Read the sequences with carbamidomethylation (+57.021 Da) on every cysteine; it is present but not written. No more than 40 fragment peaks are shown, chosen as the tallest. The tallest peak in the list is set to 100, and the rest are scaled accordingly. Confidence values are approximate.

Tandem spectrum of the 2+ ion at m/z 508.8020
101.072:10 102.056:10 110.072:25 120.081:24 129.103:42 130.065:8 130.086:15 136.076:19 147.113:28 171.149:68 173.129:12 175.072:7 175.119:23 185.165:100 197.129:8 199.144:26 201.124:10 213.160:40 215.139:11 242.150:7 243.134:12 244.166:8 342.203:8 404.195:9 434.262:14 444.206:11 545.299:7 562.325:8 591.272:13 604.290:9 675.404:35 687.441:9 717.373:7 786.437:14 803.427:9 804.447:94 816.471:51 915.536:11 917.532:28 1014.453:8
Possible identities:
  VLELQSTVK	confident
Mods: none | Formula: C45H81N11O15 | Precursor mass error: -1.9 ppm | Share of listed intensity explained: 59% | Backbone bonds with an ion: 6 of 8 | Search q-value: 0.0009 | Source protein: Ribosomal protein (Tb10.05.0220, Q383V8) | Location: 145-153 | Organism: Trypanosoma brucei | Neutral mass: 1015.589 Da
Fragment assignments: 101.072 imm Q, 102.056 imm E, 129.103 y1-H2O, 130.086 y1-NH3, 147.113 y1, 173.129 internal TV-CO, 185.165 a2, 201.124 internal TV, 213.160 b2, 215.139 internal LE-CO, 242.150 internal LQ, 243.134 internal LE, 342.203 b3, 434.262 y4, 545.299 y5-NH3, 562.325 y5, 675.404 y6, 786.437 y7-H2O, 804.447 y7, 917.532 y8

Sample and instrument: Source organism: Trypanosoma brucei. Conditions of this sample: material: cells; time: bloodstream form. The proteins were cleaved with trypsin. MS instrument: Q Exactive. Note that fragments of known charge are reported as if singly charged.